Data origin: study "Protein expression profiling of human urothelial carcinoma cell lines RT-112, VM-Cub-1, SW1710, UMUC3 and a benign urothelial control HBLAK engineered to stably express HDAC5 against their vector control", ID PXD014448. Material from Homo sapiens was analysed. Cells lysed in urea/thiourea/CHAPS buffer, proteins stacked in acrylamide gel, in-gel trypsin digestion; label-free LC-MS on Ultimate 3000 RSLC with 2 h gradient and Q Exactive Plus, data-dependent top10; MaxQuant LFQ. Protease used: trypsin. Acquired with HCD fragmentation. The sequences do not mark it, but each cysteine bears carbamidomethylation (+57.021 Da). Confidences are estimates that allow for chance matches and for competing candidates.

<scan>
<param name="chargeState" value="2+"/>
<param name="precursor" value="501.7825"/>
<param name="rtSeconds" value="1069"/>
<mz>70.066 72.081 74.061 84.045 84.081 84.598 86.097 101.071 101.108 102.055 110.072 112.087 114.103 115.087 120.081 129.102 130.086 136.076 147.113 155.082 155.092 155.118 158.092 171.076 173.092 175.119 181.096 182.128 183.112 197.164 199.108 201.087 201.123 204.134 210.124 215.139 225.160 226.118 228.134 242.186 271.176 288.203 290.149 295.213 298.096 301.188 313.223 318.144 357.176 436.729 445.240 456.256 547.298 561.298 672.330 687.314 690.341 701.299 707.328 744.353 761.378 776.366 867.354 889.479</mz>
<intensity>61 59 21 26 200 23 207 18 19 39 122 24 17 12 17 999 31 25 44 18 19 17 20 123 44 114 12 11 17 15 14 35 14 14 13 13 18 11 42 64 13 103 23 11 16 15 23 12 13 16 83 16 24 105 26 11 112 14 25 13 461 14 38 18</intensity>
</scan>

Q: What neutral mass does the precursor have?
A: 1001.550 Da [(m/z − 1.00728) × 2].

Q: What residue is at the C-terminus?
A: R, that is, arginine.

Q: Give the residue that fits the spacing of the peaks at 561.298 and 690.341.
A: The separation is 129.043, consistent with glutamate (E) at residue mass 129.043.

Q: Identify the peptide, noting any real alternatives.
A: LKAEGSEIR (prob. 0.99)

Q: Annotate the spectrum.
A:
y1: 175.119
y2: 288.203
y5: 561.298
y6: 690.341
y7: 761.378
y8: 889.479
y8^2+: 445.240
b2: 242.186
b3: 313.223
y1-NH3: 158.092
y2-NH3: 271.176
y6-H2O: 672.330
y7-NH3: 744.353
y8-NH3^2+: 436.729
b2-NH3: 225.160
b3-H2O: 295.213
imm. E-H2O: 84.045
imm. K-NH3: 84.081
imm. L/I: 86.097
imm. K: 101.108
imm. E: 102.055
imm. R-NH3: 112.087